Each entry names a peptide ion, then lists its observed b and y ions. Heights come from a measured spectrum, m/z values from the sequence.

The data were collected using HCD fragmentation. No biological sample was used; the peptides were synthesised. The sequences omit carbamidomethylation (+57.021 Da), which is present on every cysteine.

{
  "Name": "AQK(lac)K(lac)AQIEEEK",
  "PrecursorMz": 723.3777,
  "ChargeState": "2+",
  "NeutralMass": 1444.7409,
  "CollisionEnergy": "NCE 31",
  "productMz": [147.113, 200.103, 276.155, 336.190, 388.195, 400.219, 405.198, 534.241, 600.335, 623.830, 647.325, 671.372, 775.383, 799.431, 846.420, 912.515, 1046.536, 1246.652],
  "y": [46, 76, 36, 1, 10, 83, 24, 37, 30, 38, 37, 4, 32, 5, 100, 2, 69, 72],
  "ion": ["y_1", "b_2", "y_2", "b_5(2+)", "y_6(2+)", "b_3", "y_3", "y_4", "b_4", "y_9(2+)", "y_5", "b_5", "y_6", "b_6", "y_7", "b_7", "y_8", "y_9"]
}

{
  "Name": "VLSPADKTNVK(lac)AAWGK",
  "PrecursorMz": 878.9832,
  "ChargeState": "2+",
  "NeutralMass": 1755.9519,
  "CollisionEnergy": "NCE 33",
  "productMz": [147.113, 204.134, 213.160, 300.192, 390.214, 397.245, 461.251, 468.282, 532.288, 732.404, 831.472, 945.515],
  "y": [25, 95, 72, 39, 100, 8, 76, 6, 92, 76, 22, 24],
  "ion": ["y_1", "y_2", "b_2", "b_3", "y_3", "b_4", "y_4", "b_5", "y_5", "y_6", "y_7", "y_8"]
}

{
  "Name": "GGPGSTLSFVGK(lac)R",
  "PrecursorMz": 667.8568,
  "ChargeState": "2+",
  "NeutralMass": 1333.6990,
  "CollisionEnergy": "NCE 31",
  "productMz": [115.050, 175.119, 212.103, 269.124, 356.156, 375.235, 432.257, 457.204, 531.325, 570.288, 610.835, 639.346, 657.320, 678.393, 765.425, 804.389, 878.509, 903.457, 979.557, 1066.589, 1123.611, 1160.595, 1220.663],
  "y": [1, 23, 14, 25, 13, 4, 41, 8, 21, 4, 41, 1, 1, 26, 100, 1, 48, 1, 56, 27, 23, 1, 3],
  "ion": ["b_2", "y_1", "b_3", "b_4", "b_5", "y_2", "y_3", "b_6", "y_4", "b_7", "y_11(2+)", "y_12(2+)", "b_8", "y_5", "y_6", "b_9", "y_7", "b_10", "y_8", "y_9", "y_10", "b_12", "y_11"]
}

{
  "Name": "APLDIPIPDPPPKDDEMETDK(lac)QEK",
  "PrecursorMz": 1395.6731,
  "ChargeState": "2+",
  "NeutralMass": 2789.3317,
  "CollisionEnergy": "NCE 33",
  "productMz": [147.113, 169.097, 276.155, 282.181, 397.208, 404.214, 510.292, 604.330, 607.345, 719.357, 720.429, 820.405, 832.870, 881.396, 929.922, 932.509, 1080.488, 1141.031, 1324.557, 1439.584, 1664.732, 1761.785, 1858.838],
  "y": [3, 9, 4, 14, 100, 7, 69, 15, 21, 4, 21, 10, 5, 27, 68, 29, 8, 7, 8, 5, 16, 10, 62],
  "ion": ["y_1", "b_2", "y_2", "b_3", "b_4", "y_3", "b_5", "y_4", "b_6", "y_5", "b_7", "y_6", "y_13(2+)", "y_14(2+)", "y_15(2+)", "b_9", "y_8", "y_19(2+)", "y_10", "y_11", "y_13", "y_14", "y_15"]
}

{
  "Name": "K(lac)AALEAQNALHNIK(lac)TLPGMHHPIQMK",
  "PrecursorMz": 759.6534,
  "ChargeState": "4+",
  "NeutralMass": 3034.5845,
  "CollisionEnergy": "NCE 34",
  "productMz": [147.113, 272.160, 278.153, 343.198, 406.212, 445.737, 456.282, 519.296, 585.324, 588.294, 616.349, 652.010, 667.347, 723.889, 753.408, 795.418, 860.777, 890.466, 969.500, 977.511, 1021.507, 1078.528, 1126.593, 1175.581, 1190.622, 1210.629, 1288.665, 1290.662, 1389.713, 1589.829],
  "y": [17, 49, 13, 100, 10, 11, 7, 4, 6, 37, 58, 5, 4, 4, 18, 6, 6, 10, 8, 7, 5, 5, 4, 83, 4, 4, 8, 4, 10, 6],
  "ion": ["y_1", "b_2", "y_2", "b_3", "y_3", "y_7(2+)", "b_4", "y_4", "b_5", "y_10(2+)", "y_5", "y_16(3+)", "b_12(2+)", "b_13(2+)", "y_6", "y_13(2+)", "y_22(3+)", "y_7", "b_9", "y_16(2+)", "y_8", "y_9", "y_19(2+)", "y_10", "y_20(2+)", "b_21(2+)", "y_11", "y_22(2+)", "y_12", "y_13"]
}

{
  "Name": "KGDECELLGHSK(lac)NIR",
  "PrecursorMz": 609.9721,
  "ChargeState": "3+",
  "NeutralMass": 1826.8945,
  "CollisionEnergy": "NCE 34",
  "productMz": [175.119, 186.124, 288.203, 301.151, 345.201, 402.246, 413.730, 430.193, 442.241, 498.783, 555.325, 590.224, 602.362, 619.846, 689.394, 826.453, 850.407, 883.474, 996.559, 1002.456, 1109.643, 1238.685],
  "y": [16, 6, 5, 8, 1, 9, 34, 4, 22, 11, 9, 1, 20, 3, 90, 32, 8, 100, 38, 8, 12, 6],
  "ion": ["y_1", "b_2", "y_2", "b_3", "y_5(2+)", "y_3", "y_6(2+)", "b_4", "y_7(2+)", "y_8(2+)", "y_9(2+)", "b_5", "y_4", "y_10(2+)", "y_5", "y_6", "y_14(2+)", "y_7", "y_8", "b_9", "y_9", "y_10"]
}

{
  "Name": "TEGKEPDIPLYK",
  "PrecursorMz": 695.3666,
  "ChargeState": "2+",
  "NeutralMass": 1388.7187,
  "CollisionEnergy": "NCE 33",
  "productMz": [147.113, 231.098, 288.119, 310.176, 416.214, 520.313, 545.257, 580.322, 633.397, 757.336, 845.477, 870.420, 974.519, 1080.557, 1159.636],
  "y": [49, 21, 14, 57, 8, 100, 46, 5, 39, 7, 95, 23, 26, 13, 17],
  "ion": ["y_1", "b_2", "b_3", "y_2", "b_4", "y_4", "b_5", "y_10(2+)", "y_5", "b_7", "y_7", "b_8", "y_8", "b_10", "y_10"]
}

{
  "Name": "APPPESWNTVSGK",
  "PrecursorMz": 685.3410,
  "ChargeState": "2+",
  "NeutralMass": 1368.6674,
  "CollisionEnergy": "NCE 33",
  "productMz": [147.113, 169.097, 204.134, 266.150, 291.166, 390.235, 491.282, 552.770, 601.296, 605.325, 649.822, 765.357, 791.405, 878.437, 980.447, 1007.479, 1104.532, 1201.585],
  "y": [6, 34, 5, 6, 12, 3, 3, 15, 58, 5, 25, 28, 3, 9, 3, 6, 51, 100],
  "ion": ["y_1", "b_2", "y_2", "b_3", "y_3", "y_4", "y_5", "y_10(2+)", "y_11(2+)", "y_6", "y_12(2+)", "b_7", "y_7", "y_8", "b_9", "y_9", "y_10", "y_11"]
}

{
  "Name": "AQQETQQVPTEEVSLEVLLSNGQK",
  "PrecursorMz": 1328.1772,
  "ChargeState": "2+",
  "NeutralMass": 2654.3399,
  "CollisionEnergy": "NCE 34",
  "productMz": [147.113, 200.103, 328.162, 332.193, 446.236, 457.204, 533.268, 558.252, 646.352, 686.310, 759.436, 814.369, 858.504, 913.437, 987.547, 1100.631, 1187.663, 1286.731, 1415.774, 1742.917, 1841.985],
  "y": [11, 23, 15, 8, 15, 27, 45, 17, 38, 19, 41, 31, 25, 30, 22, 12, 23, 17, 11, 100, 8],
  "ion": ["y_1", "b_2", "b_3", "y_3", "y_4", "b_4", "y_5", "b_5", "y_6", "b_6", "y_7", "b_7", "y_8", "b_8", "y_9", "y_10", "y_11", "y_12", "y_13", "y_16", "y_17"]
}

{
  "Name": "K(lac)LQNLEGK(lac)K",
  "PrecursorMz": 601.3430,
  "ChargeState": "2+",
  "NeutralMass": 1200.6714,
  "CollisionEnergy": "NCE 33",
  "productMz": [147.113, 314.207, 347.229, 404.250, 442.266, 444.743, 533.293, 556.309, 646.377, 669.393, 760.420, 798.436, 888.479, 1001.563],
  "y": [33, 43, 19, 68, 26, 2, 44, 6, 30, 8, 61, 2, 100, 56],
  "ion": ["y_1", "b_2", "y_2", "y_3", "b_3", "y_7(2+)", "y_4", "b_4", "y_5", "b_5", "y_6", "b_6", "y_7", "y_8"]
}

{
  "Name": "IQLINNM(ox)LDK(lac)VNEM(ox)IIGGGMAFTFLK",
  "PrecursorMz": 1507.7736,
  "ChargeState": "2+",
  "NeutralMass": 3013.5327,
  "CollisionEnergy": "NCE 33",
  "productMz": [147.113, 242.150, 260.197, 355.234, 407.265, 508.313, 655.381, 726.419, 971.502, 972.502, 1028.523, 1141.607, 1644.812],
  "y": [15, 100, 16, 76, 18, 40, 25, 33, 25, 18, 100, 39, 26],
  "ion": ["y_1", "b_2", "y_2", "b_3", "y_3", "y_4", "y_5", "y_6", "y_9", "y_17(2+)", "y_10", "y_11", "y_15"]
}